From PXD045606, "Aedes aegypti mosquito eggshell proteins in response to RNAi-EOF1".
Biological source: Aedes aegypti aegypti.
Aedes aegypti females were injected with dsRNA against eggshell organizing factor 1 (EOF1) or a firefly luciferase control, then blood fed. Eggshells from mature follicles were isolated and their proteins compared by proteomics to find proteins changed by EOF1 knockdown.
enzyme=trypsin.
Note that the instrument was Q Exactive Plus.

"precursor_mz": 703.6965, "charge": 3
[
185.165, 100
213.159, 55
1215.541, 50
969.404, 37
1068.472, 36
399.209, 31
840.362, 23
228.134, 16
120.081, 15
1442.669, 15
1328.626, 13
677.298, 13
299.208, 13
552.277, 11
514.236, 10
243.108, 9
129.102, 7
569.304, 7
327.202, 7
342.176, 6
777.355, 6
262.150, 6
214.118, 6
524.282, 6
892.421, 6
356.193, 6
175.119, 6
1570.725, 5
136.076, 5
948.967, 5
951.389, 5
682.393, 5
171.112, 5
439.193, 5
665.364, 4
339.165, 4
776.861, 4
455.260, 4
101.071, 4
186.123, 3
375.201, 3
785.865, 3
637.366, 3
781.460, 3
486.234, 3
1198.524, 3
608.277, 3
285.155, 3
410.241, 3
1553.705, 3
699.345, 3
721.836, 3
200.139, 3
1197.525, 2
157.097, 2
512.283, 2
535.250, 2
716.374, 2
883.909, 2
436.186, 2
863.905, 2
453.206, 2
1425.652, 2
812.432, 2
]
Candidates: {"IVLGGVQNLFVEYYDHSR": "firm, 99%"}
Theoretical neutral mass: 2108.0691 Da | Bond coverage: 15 of 17 | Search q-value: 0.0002 | Neutral mass: 2108.068 Da
Interpreted peaks: 101.071: Q immonium, 120.081: F immonium, 129.102: GV-CO internal, 136.076: Y immonium, 157.097: GV internal, 171.112: LG internal, 175.119: y1, 185.165: a2, 200.139: VQ-CO internal, 213.159: b2, 214.118: GGV internal, 228.134: VQ internal, 243.108: QN internal, 262.150: y2, 285.155: GVQ internal, 327.202: VLGG internal, 342.176: VQN internal, 356.193: QNL internal, 375.201: NLF internal, 399.209: y3, 455.260: VQNL internal, 514.236: y4, 608.277: y9 2+, 677.298: y5, 721.836: y11 2+, 776.861: y12-H2O 2+, 777.355: y12-NH3 2+, 781.460: b8, 785.865: y12 2+, 840.362: y6, 863.905: y14 2+, 883.909: y15-NH3 2+, 892.421: y15 2+, 948.967: y16 2+, 951.389: y7-H2O, 969.404: y7, 1068.472: y8, 1197.525: y9-H2O, 1198.524: y9-NH3, 1215.541: y9, 1328.626: y10, 1425.652: y11-NH3, 1442.669: y11, 1553.705: y12-NH3, 1570.725: y12